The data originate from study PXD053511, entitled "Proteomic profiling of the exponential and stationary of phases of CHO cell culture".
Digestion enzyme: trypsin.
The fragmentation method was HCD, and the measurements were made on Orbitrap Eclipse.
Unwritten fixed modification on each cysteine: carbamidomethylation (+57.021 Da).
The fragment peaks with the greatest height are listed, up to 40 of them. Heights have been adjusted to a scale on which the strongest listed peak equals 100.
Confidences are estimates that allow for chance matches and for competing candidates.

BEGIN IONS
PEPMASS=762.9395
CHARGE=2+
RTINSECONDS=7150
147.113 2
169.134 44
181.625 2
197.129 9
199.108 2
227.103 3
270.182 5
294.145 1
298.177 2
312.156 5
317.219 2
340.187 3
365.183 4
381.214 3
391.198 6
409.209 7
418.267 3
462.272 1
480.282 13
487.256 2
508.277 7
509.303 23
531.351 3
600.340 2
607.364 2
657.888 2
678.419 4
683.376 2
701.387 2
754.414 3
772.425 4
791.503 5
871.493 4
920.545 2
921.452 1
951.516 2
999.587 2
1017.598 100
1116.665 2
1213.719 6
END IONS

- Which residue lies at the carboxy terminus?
  Lysine, K.

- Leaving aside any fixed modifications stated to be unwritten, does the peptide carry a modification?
  Yes, the peptide has cyclisation to pyroglutamate on the N-terminus.

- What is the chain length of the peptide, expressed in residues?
  14 residues.

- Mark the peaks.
  147.113 (y1) | 169.134 (internal-PV-CO) | 197.129 (internal-PV) | 199.108 (internal-TP) | 227.103 (internal-PE) | 294.145 (b3-H2O) | 298.177 (internal-VTP) | 312.156 (b3) | 317.219 (y3) | 340.187 (internal-PEL) | 381.214 (a4) | 391.198 (b4-H2O) | 409.209 (b4) | 418.267 (y4) | 480.282 (a5) | 487.256 (internal-PELF) | 508.277 (b5) | 509.303 (y9++) | 531.351 (y5) | 600.340 (internal-PELFL) | 607.364 (y11++) | 657.888 (y12++) | 678.419 (y6) | 683.376 (internal-PVPELF) | 701.387 (internal-PELFLT) | 791.503 (y7) | 920.545 (y8) | 999.587 (y9-H2O) | 1017.598 (y9) | 1116.665 (y10) | 1213.719 (y11)

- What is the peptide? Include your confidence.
  [Gln->pyro-Glu]-QVTPVPELFLTAVK
Certainty: 0.99
Other possibilities: -

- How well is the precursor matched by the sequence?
  Calc. m/z 762.9372, error +3.0 ppm.